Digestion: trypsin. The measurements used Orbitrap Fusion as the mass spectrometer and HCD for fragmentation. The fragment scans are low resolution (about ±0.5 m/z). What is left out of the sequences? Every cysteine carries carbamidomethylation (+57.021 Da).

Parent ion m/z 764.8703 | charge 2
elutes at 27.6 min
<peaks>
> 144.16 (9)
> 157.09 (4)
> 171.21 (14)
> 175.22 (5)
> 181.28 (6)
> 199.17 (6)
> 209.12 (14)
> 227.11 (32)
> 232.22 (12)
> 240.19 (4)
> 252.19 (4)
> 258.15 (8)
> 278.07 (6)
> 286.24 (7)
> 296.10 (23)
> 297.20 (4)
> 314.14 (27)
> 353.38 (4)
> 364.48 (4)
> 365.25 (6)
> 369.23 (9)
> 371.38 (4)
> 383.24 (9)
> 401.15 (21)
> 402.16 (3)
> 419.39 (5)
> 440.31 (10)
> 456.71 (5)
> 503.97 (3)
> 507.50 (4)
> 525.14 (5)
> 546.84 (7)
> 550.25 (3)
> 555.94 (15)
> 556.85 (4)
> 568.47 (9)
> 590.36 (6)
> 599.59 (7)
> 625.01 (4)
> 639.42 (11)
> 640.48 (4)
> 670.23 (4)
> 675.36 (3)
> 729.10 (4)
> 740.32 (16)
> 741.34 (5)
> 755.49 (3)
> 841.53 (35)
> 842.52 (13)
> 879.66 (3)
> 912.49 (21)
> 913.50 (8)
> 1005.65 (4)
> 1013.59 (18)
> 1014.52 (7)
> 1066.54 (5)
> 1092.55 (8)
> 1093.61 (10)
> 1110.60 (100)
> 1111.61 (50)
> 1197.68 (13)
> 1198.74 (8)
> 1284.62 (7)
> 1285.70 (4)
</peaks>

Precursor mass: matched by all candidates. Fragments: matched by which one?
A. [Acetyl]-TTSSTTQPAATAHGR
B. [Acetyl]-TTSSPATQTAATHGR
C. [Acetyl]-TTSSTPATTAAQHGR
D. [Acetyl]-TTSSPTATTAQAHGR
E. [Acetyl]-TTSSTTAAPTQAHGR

D ([Acetyl]-TTSSPTATTAQAHGR).

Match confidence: 0.99
Annotation:
b1 144.16
y1-H2O 157.09
y1 175.22
b2-H2O 227.11
y2 232.22
b3-H2O 314.14
y3 369.23
b4-H2O 401.15
b4-H2O isotope 402.16
b4 419.39
y4 440.31
y9 2+ 456.71
y10 2+ 507.50
y11 2+ 555.94
y5 568.47
y6 639.42
y6 isotope 640.48
y7 740.32
y7 isotope 741.34
y8 841.53
y8 isotope 842.52
y9 912.49
y9 isotope 913.50
y10 1013.59
y10 isotope 1014.52
y11-H2O 1092.55
y11-NH3 1093.61
y11 1110.60
y11 isotope 1111.61
y12 1197.68
y12 isotope 1198.74
y13 1284.62
y13 isotope 1285.70